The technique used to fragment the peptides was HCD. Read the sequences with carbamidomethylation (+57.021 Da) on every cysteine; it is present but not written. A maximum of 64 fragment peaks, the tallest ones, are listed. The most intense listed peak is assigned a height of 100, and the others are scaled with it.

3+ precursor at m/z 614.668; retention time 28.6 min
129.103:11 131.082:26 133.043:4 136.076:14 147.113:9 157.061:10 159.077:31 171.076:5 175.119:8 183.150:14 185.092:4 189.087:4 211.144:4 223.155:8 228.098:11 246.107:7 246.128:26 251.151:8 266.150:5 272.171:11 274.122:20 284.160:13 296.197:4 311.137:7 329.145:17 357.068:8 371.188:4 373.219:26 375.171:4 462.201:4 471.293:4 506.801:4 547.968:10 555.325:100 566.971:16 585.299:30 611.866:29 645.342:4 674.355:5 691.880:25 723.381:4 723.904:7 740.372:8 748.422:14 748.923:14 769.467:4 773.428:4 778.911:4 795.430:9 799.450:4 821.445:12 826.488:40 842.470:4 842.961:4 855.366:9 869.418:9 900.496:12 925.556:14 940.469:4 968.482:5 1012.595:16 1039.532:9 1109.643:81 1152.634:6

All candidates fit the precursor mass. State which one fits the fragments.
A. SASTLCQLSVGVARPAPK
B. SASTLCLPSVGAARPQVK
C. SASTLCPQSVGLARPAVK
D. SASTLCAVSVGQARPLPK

Best fit: B
How many b and y ions does each candidate match? 7 for A, 15 for B, 7 for C and 7 for D.

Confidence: almost certain
Marked peaks: 555.325 y11++, 1109.643 y11, 826.488 y8, 159.077 b2, 611.866 y12++, 246.128 LC-CO internal, 131.082 a2, 691.880 y13++, 274.122 LC internal, 329.145 b4-H2O, 1012.595 y10, 925.556 y9, 748.923 y14++ 13C, 183.150 LP-CO internal, 748.422 y14++, 284.160 PSV internal, 129.103 y1-H2O, 228.098 b3-H2O, 147.113 y1, 246.107 b3, 171.076 ST-H2O internal, 266.150 PSV-H2O internal, 375.171 TLC internal, 185.092 PS internal, 842.470 y16++, 506.801 y10++, 189.087 ST internal, 133.043 imm C(cam), 211.144 LP internal, 471.293 y4, 769.467 y7, 462.201 STLC internal